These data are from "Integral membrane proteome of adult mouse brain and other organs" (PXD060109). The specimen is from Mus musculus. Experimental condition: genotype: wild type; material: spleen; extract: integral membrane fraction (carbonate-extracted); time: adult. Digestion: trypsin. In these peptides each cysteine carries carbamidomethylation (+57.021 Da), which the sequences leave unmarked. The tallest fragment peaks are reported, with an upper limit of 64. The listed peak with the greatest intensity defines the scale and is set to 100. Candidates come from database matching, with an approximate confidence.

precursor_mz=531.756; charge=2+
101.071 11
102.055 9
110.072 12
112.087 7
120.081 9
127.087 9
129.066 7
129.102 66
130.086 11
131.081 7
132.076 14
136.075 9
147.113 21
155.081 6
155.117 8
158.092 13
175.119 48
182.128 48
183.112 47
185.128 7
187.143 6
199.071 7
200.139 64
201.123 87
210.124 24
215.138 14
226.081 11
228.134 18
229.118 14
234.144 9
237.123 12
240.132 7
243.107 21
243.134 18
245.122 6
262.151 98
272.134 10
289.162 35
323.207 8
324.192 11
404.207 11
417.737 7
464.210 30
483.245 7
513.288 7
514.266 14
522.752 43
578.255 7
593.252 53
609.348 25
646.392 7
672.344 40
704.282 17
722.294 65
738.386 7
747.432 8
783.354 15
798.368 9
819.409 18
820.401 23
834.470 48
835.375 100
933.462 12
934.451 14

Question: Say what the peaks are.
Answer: 835.38 y7 | 262.15 y2 | 722.29 y6 | 200.14 a2 | 593.25 y5 | 175.12 y1 | 522.75 p-H2O^2 | 464.21 y4 | 210.12 b2-H2O | 243.13 LE internal | 228.13 b2 | 704.28 y6-H2O | 783.35 b7-H2O | 934.45 y8 | 215.14 LE-CO internal | 158.09 y1-NH3 | 101.07 a1 | 324.19 b3-NH3 | 102.06 Imm-E | 323.21 b3-H2O | 112.09 Imm-R-NH3 | 245.12 y2-NH3

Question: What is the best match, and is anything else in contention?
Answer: {"QVLEESDSR": "99%"}

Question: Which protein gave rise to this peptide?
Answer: Proton-coupled zinc antiporter SLC30A5 (Slc30a5, Q8R4H9), residues 407 to 415.

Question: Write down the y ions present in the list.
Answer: y1, y2, y4, y5, y6, y7 and y8.